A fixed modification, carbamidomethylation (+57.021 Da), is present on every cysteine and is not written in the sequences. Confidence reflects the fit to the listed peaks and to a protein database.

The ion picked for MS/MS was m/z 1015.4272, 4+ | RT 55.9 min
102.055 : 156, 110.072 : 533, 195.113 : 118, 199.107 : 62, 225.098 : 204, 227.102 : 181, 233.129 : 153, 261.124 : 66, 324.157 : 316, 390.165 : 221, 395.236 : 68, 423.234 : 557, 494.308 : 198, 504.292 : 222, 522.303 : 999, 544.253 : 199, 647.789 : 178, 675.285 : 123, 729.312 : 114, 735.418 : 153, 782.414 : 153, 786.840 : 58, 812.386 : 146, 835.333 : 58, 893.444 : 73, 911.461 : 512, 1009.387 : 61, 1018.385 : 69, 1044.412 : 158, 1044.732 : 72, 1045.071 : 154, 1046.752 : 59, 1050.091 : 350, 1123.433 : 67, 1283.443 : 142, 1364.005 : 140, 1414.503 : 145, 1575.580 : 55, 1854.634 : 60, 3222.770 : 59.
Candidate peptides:
1) HSVVVPYEPPEVGSDCTTIHYNYMCNSSCMGGMNR(+10.01) | 90%
Mods: a heavy SILAC label on R35; Monoisotopic mass: 4057.6859 Da; Error: -1.5 ppm; Bonds covered: 11 of 34; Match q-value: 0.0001; Observed mass: 4057.680 Da
Assigned peaks:
102.055 : 156 (imm(E)), 110.072 : 533 (imm(H)), 195.113 : 118 (int PP), 199.107 : 62 (int EP-CO), 225.098 : 204 (b2), 227.102 : 181 (int EP), 233.129 : 153 (int PY-CO), 261.124 : 66 (int PY), 324.157 : 316 (int EPP), 390.165 : 221 (int PYE), 395.236 : 68 (unknown), 423.234 : 557 (b4), 494.308 : 198 (a5), 504.292 : 222 (b5-H2O), 522.303 : 999 (b5), 544.253 : 199 (y5), 647.789 : 178 (unknown), 675.285 : 123 (y6), 729.312 : 114 (unknown), 735.418 : 153 (unknown), 782.414 : 153 (b7), 786.840 : 58 (unknown), 812.386 : 146 (unknown), 835.333 : 58 (y7), 893.444 : 73 (b8-H2O), 911.461 : 512 (b8), 1009.387 : 61 (y9), 1018.385 : 69 (unknown), 1044.412 : 158 (unknown), 1044.732 : 72 (unknown), 1045.071 : 154 (unknown), 1046.752 : 59 (unknown), 1050.091 : 350 (y27 3+), 1123.433 : 67 (y10), 1283.443 : 142 (unknown), 1364.005 : 140 (unknown), 1414.503 : 145 (y12), 1575.580 : 55 (unknown), 1854.634 : 60 (unknown), 3222.770 : 59 (unknown).

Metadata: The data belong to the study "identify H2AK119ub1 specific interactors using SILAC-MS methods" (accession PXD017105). Sample source (organism): Homo sapiens. Protease used: trypsin. Mass spectrometer: Q Exactive. Fragmentation method: HCD.